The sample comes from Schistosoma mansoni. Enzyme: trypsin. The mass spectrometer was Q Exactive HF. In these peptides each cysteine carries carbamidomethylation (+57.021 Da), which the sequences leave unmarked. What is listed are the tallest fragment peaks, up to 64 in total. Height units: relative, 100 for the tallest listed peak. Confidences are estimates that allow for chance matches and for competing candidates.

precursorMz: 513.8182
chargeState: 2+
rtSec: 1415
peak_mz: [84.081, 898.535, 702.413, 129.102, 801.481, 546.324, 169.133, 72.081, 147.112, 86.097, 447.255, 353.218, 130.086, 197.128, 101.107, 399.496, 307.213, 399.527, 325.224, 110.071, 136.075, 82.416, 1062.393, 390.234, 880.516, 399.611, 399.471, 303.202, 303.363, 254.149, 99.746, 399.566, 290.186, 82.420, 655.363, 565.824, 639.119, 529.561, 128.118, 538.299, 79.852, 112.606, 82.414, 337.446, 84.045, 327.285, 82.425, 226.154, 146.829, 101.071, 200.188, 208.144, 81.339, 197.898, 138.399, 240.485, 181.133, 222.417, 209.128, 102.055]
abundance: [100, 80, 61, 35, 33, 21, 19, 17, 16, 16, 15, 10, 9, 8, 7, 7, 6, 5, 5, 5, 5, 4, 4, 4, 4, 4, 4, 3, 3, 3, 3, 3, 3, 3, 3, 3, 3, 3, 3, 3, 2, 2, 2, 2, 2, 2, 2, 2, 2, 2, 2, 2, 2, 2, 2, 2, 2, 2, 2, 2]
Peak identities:
72.08: imm(V)
84.08: imm(K-NH3)
101.11: a1
129.10: y1-H2O
130.09: y1-NH3
147.11: y1
169.13: PV-CO internal
197.13: PV internal
208.14: b2-H2O
209.13: b2-NH3
226.15: b2
254.15: PVG internal
303.20: y3
307.21: b3-H2O
325.22: b3
353.22: PVGV internal
390.23: y4
447.26: y5
546.32: y6
702.41: y8
801.48: y9
880.52: b10
898.54: y10
Putative peptide: KPVGVVGSGVK
ID confidence: high
Elemental formula: C46H83N13O13
Monoisotopic mass: 1025.6233 Da
Organism: Schistosoma mansoni
Neutral mass: 1025.622 Da
Residues whose order the peaks leave open: G4-V5, G9-V10